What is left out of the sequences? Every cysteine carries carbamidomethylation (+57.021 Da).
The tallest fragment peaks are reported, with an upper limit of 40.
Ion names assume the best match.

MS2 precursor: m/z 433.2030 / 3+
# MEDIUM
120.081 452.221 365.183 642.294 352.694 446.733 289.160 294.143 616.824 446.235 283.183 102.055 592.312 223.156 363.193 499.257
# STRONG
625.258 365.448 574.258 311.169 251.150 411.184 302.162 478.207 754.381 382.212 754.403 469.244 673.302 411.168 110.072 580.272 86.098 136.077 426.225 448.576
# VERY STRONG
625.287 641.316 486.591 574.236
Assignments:
ion	m/z
y3 +SEK	363.193
y4 +D	478.207
y5 +F	625.287
b2 +HL	251.150
b3 +C	411.184
b4 +Y	574.236
b5 +V	673.302
a2	223.156
imm(L/I)	86.098
imm(E)	102.055
imm(H)	110.072
imm(F)	120.081
imm(Y)	136.077
Likeliest peptide: HLCYVFDSEK 0.90
Mods: only the fixed ones | Formula: C58H84N14O18S | Monoisotopic mass: 1296.5809 Da | Error: +4.8 ppm | Explained intensity: 36% | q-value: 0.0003 | Protein match: PTB domain-containing engulfment adapter protein 1 (GULP1, Q9UBP9)

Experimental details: Species sampled: Homo sapiens. Shotgun proteome profiling of a human induced pluripotent stem cell line using a long monolithic silica C18 column without prefractionation. Replicate injections were measured to build a protein database; no experimental comparison is designed. Sample conditions: material: induced pluripotent stem cells; strain: 32R1-P32. Proteins were proteolysed with trypsin. Acquisition was done on TripleTOF 5600.